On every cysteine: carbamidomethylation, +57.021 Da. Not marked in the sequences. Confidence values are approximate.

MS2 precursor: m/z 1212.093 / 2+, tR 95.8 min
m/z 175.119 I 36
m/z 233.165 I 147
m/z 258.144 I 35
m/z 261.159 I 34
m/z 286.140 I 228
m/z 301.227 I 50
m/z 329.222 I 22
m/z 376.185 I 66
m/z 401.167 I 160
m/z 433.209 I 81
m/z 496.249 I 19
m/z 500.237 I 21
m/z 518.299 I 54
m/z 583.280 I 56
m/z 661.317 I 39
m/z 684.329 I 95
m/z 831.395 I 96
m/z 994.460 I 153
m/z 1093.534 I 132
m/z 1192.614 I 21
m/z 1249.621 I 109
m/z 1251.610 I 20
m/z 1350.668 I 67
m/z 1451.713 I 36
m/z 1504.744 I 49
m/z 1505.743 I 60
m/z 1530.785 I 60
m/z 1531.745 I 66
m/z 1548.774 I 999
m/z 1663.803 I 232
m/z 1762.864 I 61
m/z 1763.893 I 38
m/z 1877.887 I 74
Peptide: FLDGLDVDPTTGVVYFTSFSSR
Confidence: 0.99
Theoretical neutral mass: 2422.1693 Da; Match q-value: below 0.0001; Residues the ladder does not order: F1-L2, G12-V13, F19-S21
Peak labels: 175.12 = y1, 233.17 = a2, 258.14 = internal TGV, 261.16 = b2, 286.14 = internal LDG, 376.19 = b3, 401.17 = internal DGLD, 433.21 = b4, 496.25 = y4, 583.28 = y5, 661.32 = b6, 684.33 = y6, 831.40 = y7, 994.46 = y8, 1093.53 = y9, 1249.62 = y11, 1350.67 = y12, 1451.71 = y13, 1531.75 = y14-NH3, 1548.77 = y14, 1663.80 = y15, 1762.86 = y16, 1877.89 = y17

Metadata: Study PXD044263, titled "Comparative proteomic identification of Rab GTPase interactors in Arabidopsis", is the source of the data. The sample under study is from Arabidopsis thaliana. Sample conditions: strain: Col-0; material: roots; treatment: naphthyl acetic acid; dose: 5 µM; time: 3 days after treatment (17 days growth); medium: 0.3x Murashige and Skoog, 1% sucrose, liquid; extract: anti-GFP co-immunoprecipitation of crosslinked microsomes. The sample was digested using trypsin. The spectra were recorded on Q Exactive.